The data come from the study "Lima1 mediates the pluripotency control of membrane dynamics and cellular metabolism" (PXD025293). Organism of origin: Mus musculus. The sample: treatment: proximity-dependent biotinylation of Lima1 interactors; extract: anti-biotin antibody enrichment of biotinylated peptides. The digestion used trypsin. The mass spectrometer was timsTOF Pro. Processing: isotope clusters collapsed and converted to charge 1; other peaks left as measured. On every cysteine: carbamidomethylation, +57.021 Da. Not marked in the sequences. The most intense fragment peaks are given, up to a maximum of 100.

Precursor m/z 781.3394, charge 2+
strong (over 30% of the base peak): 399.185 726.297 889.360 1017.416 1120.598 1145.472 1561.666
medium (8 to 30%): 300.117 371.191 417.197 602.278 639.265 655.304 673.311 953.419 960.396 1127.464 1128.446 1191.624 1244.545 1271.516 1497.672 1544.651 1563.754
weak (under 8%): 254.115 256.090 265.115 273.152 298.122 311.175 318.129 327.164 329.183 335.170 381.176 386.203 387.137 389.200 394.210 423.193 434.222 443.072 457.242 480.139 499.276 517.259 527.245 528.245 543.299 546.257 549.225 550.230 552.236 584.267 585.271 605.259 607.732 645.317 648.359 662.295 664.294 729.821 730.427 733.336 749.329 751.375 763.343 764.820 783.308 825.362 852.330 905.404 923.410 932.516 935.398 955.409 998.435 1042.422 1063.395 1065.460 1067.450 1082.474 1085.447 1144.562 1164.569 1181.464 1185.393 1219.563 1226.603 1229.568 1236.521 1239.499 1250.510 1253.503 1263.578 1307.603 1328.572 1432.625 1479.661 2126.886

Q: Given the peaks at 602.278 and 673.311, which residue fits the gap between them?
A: That is a gap of 71.033, so it matches alanine (A) (residue mass 71.037).

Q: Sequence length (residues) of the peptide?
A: 14 residues in total.

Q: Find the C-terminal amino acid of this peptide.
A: Lysine, written K.

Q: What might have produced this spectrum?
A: ESTVQGAYSSEEM(+15.99)K
Confidence: 99%

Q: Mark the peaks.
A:
b3-H2O 300.117
b3 318.129
internal TVQ 329.183
internal TVQG 386.203
a4 389.200
b4-H2O 399.185
b4 417.197
y3 423.193
b5-H2O 527.245
y4 552.236
b6-H2O 584.267
b6 602.278
y5 639.265
a7 645.317
b7-H2O 655.304
y6-CH4SO 662.295
y12-H2O²⁺ 664.294
b7 673.311
y6 726.297
y7-CH4SO 825.362
y7 889.360
b9-H2O 905.404
b9 923.410
y9-CH4SO 953.419
y8 960.396
y9 1017.416
y10-H2O 1127.464
y10-NH3 1128.446
y10 1145.472
y11 1244.545
b12-H2O 1250.510
y12-NH3 1328.572
y13 1432.625
precursor 1561.666

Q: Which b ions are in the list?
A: b3, b4, b6, b7 and b9.

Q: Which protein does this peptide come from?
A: General transcription factor IIE subunit 1 (Gtf2e1, Q9D0D5), residues 283 to 296.

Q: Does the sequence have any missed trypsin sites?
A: Zero missed sites.